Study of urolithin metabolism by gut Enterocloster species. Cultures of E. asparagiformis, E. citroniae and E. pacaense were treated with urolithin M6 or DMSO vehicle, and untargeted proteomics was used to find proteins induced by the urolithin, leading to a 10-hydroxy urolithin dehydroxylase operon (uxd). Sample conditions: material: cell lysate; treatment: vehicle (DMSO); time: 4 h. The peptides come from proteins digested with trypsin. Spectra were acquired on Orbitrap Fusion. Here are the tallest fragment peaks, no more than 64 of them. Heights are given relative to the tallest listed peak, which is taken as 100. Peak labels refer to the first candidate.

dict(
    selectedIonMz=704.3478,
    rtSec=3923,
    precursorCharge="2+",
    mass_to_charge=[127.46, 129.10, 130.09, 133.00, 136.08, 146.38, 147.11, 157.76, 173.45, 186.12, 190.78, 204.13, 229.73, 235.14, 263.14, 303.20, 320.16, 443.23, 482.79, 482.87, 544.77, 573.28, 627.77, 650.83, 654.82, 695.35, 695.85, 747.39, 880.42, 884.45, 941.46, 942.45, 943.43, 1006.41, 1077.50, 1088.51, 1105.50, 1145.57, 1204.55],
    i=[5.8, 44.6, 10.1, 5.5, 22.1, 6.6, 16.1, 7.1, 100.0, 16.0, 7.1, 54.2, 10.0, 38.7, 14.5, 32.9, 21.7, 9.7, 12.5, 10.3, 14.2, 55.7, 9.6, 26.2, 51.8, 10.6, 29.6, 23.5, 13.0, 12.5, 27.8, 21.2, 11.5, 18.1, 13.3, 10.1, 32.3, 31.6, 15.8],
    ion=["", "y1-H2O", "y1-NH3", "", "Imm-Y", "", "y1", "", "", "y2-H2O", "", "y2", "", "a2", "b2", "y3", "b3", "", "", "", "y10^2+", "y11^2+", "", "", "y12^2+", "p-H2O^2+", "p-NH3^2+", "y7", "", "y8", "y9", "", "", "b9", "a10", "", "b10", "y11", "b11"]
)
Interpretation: VYGFGHSEEVVGK (confidence 99%)
Modifications: none
Molecular formula: C64H94N16O20
Calculated mass: 1406.6830 Da
Mass error: -1.4 ppm
Explained intensity: 70%
Cleavages seen: 10 of 12
Residues the ladder does not order: S7-E9